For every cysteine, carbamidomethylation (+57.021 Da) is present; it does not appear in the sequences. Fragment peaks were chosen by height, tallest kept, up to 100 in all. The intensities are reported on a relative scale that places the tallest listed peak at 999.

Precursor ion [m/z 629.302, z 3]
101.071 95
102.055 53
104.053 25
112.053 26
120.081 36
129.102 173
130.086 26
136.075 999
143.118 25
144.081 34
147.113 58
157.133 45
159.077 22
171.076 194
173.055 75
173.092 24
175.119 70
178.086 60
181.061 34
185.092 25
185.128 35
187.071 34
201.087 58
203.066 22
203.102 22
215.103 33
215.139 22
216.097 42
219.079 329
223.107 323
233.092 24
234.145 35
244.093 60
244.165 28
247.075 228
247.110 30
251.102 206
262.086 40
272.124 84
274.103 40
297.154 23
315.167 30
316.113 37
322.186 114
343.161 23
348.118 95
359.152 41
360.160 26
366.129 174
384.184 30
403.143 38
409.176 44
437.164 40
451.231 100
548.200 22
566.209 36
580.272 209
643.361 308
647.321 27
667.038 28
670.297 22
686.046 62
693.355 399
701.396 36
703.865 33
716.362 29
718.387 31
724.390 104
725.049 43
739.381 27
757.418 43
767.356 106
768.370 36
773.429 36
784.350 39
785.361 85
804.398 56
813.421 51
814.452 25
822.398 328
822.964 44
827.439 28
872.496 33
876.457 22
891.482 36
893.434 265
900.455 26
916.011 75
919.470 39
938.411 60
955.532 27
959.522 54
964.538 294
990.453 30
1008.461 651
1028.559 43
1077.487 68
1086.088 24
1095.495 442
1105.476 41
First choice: AEK[Acetyl]TRYSDAELEEFR (confidence 60%); [Acetyl]-AEKTRYSDAELEEFR (confidence 40%)
Positional isomers that this scan does not fully resolve.
Observed mass: 1884.884 Da
Annotation, assuming the first: 175.119 is y1 +R | 322.186 is y2 +F | 451.231 is y3 +E | 580.272 is y4 +E | 693.355 is y5 +L | 822.398 is y6 +E | 893.434 is y7 +A | 1008.461 is y8 +D | 1095.495 is y9 +S | 201.087 is b2 +AE | 990.453 is y8-H2O | 1077.487 is y9-H2O | 173.092 is a2 | 159.077 is internal DA-CO | 187.071 is internal DA | 203.066 is internal SD | 223.107 is internal YS-CO | 233.092 is internal YS-H2O | 251.102 is internal YS | 274.103 is internal SDA | 316.113 is internal DAE | 348.118 is internal YSD-H2O | 366.129 is internal YSD | 403.143 is internal SDAE | 437.164 is internal YSDA | 102.055 is imm. E | 120.081 is imm. F | 136.075 is imm. Y | 143.118 is imm. K(ac)

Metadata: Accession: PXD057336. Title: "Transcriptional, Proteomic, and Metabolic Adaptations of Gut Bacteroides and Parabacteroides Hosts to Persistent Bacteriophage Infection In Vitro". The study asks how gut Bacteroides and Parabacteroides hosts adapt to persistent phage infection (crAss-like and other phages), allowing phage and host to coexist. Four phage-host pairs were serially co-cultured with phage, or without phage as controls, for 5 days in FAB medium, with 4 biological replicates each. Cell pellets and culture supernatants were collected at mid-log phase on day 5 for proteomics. The digestion used trypsin. Spectra were acquired by HCD fragmentation; the instrument was Orbitrap Exploris 480.